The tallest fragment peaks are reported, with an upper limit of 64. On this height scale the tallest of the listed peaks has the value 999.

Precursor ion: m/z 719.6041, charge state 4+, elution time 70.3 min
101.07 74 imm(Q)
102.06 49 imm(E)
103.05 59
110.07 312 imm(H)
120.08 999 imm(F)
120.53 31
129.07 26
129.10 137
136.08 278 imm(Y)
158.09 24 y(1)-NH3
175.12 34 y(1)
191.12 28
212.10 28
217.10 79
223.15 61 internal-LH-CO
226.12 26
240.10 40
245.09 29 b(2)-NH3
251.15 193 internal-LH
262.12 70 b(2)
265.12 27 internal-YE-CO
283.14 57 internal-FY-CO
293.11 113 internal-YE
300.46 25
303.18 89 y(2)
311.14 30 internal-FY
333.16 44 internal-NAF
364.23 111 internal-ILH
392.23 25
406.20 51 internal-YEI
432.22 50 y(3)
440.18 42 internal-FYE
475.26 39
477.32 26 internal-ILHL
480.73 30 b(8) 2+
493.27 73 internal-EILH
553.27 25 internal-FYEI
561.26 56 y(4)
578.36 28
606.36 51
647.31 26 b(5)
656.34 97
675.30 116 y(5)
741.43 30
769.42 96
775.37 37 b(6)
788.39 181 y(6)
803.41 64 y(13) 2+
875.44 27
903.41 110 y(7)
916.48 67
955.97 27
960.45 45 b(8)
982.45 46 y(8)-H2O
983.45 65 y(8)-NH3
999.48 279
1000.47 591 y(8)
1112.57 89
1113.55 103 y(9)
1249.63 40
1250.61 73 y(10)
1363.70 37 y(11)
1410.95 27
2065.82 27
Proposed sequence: FNKEQQNAFYEILHLPN[Deamidated]LNEEQR
Confidence: 99%
Other candidates: none
Molecular formula: C128H191N35O41; Monoisotopic mass: 2874.3937 Da; Bond coverage: 16 of 22; From protein: Immunoglobulin G-binding protein A (spa, P38507); Residues: 216-238; Precursor neutral mass: 2874.387 Da; Residues whose order the peaks leave open: F1-N2, K3-Q5, N7-A8, F9-Y10, E11-I12

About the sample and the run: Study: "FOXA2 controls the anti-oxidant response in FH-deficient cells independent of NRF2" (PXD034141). The sample was sourced from Mus musculus. The sample: strain: Fh1fl/fl cell line; material: cells; genotype: wild type (Fh1 floxed); time: 48 hours culture; extract: RIME immunoprecipitation, on-bead tryptic digest. Proteins were digested with trypsin. Peptides were fragmented with HCD and the spectra were recorded on Q Exactive HF.